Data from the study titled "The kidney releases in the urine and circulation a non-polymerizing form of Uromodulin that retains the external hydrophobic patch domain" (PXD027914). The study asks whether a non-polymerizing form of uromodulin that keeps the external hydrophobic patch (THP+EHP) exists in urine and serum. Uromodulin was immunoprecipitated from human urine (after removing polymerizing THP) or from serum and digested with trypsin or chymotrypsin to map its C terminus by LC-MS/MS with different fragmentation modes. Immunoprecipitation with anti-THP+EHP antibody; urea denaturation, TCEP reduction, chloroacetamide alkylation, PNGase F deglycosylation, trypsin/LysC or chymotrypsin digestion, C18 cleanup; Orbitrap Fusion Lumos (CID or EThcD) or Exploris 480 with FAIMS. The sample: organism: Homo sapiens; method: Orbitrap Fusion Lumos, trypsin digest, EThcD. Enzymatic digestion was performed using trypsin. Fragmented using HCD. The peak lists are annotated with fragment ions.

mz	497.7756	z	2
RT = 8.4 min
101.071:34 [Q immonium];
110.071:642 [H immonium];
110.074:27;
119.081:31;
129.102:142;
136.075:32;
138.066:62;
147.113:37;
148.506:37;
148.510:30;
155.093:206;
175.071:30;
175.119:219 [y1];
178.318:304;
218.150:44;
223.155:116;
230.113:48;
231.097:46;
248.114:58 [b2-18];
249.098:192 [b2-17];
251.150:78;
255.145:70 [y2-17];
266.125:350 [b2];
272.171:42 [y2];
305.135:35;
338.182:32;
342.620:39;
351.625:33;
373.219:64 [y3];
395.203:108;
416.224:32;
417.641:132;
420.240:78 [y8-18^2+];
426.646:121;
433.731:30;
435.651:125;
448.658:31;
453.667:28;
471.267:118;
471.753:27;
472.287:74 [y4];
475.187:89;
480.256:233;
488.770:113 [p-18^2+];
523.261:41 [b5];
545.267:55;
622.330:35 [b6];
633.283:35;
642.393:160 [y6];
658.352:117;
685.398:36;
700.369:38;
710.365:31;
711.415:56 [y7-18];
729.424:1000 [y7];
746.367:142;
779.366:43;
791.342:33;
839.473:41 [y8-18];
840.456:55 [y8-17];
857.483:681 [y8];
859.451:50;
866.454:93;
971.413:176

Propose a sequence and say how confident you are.
HQSGIVTPR (99%)

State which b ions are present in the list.
b2, b5 and b6.

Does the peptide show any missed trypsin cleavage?
No, none.

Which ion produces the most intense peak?
That peak, m/z 729.424, is y7: the last 7 residues (SGIVTPR), charge 1+.

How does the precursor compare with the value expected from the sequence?
Theoretical m/z = 497.7751, thus error = +1.1 ppm.